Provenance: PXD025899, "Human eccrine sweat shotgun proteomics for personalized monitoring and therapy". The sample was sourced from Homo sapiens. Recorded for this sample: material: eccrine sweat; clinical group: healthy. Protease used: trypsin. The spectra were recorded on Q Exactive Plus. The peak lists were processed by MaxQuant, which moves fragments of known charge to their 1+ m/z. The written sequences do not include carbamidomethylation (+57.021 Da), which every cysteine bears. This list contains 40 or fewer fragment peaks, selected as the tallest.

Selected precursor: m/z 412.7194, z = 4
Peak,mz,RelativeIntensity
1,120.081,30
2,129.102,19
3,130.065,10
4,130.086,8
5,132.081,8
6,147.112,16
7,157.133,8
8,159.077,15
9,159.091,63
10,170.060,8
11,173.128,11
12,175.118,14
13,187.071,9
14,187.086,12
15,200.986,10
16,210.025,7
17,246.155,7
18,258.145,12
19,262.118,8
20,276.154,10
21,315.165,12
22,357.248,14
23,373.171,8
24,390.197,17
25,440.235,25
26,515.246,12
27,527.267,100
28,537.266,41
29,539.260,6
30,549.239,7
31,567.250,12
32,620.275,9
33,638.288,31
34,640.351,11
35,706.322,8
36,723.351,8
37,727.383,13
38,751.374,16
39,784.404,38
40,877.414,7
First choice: LGGDHSLAIGSISGHAR
How sure: 98%
Competing matches: none found
Modified residues: none; Error: -0.2 ppm; Share of listed intensity explained: 38%; Cleavages seen: 9 of 16; From protein: Arginase-1 (ARG1, P05089); Residues: 97-113; Protein's organism: Homo sapiens; Measured neutral mass: 1646.848 Da; Cleavage: one end was not made by the enzyme
Marked peaks:
175.118	y1
246.155	y2
258.145	internal IGS
440.235	y4
527.267	y5
539.260	a6
549.239	b6-H2O
567.250	b6
640.351	y6
727.383	y7
751.374	b8
784.404	y8